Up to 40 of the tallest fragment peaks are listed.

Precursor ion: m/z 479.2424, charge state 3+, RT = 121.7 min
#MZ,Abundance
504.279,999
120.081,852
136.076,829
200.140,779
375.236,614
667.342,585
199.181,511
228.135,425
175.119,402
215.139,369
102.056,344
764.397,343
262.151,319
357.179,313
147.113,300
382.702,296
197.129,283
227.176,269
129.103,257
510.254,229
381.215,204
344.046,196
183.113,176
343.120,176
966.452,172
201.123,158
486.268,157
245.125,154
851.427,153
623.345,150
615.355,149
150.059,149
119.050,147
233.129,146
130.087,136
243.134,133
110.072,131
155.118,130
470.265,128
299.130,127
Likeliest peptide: NIEIDSPYEISR [firm, 99%]
Modifications: none
Calculated monoisotopic mass: 1434.6991 Da
Mass error: +4.4 ppm
Share of listed intensity explained: 63%
Protein: Dolichyl-diphosphooligosaccharide--protein glycosyltransferase subunit 1 (RPN1, P04843)
Species: Homo sapiens
Observed mass: 1434.705 Da
Ion assignments: {"imm(E)": 102.06, "imm(Y)": 136.08, "y1": 175.12, "int. IS-H2O": 183.11, "a2": 200.14, "int. IS": 201.12, "int. IE-CO": 215.14, "b2": 228.14, "int. IE": 243.13, "y2-NH3": 245.13, "y2": 262.15, "b3": 357.18, "y3": 375.24, "y6(2+)": 382.70, "b4": 470.27, "y4-H2O": 486.27, "y4": 504.28, "y5": 667.34, "y6": 764.40, "y7": 851.43, "y8": 966.45}

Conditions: The sample derives from Homo sapiens. Experimental condition: material: colorectal tissue, microdissected cells (FFPE); clinical group: adenoma. Digested with trypsin. The peptide ions were fragmented by HCD.